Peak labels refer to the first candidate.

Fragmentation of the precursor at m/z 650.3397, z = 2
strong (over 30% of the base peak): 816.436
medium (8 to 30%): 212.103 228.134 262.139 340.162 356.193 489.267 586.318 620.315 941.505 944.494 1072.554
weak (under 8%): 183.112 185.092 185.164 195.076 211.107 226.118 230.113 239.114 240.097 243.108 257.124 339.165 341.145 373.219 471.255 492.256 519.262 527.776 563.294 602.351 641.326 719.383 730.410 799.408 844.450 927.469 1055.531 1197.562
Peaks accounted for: 492.26 y4; 563.29 y5; 620.32 y6; 719.38 y7; 816.44 y8; 944.49 y9; 1072.55 y10; 228.13 b2; 356.19 b3; 799.41 y8-NH3; 927.47 y9-NH3; 1055.53 y10-NH3; 211.11 b2-NH3; 339.17 b3-NH3; 226.12 int QP; 243.11 int NQ; 257.12 int QQ
Ranked matches:
  LNQQPVGAGPYR - high
Chemical formula: C57H90N18O17; Matched intensity: 59%; Cleavages seen: 7 of 11; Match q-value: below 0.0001; Organism: Chlorobaculum tepidum; Observed mass: 1298.665 Da
Likely also present: QTEPNQINIDK, 2+, precursor 650.33. Ions: 230.11 b2; 262.14 y2; 489.27 y4; 602.35 y5; 730.41 y6; 844.45 y7; 941.51 y8

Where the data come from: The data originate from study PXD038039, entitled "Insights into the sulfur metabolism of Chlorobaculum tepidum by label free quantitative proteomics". Species of origin: Chlorobaculum tepidum TLS. Label-free proteomics of the green sulfur bacterium Chlorobaculum tepidum at different metabolic states: sulfur production (10 h), start (20 h) and end (40 h) of sulfur consumption after incubation. Whole cell lysates and purified extracellular sulfur globules were analysed. Sample details: material: whole cell lysate; time: 40 hours post incubation. The digest was prepared with trypsin. Precursor fragmentation: HCD.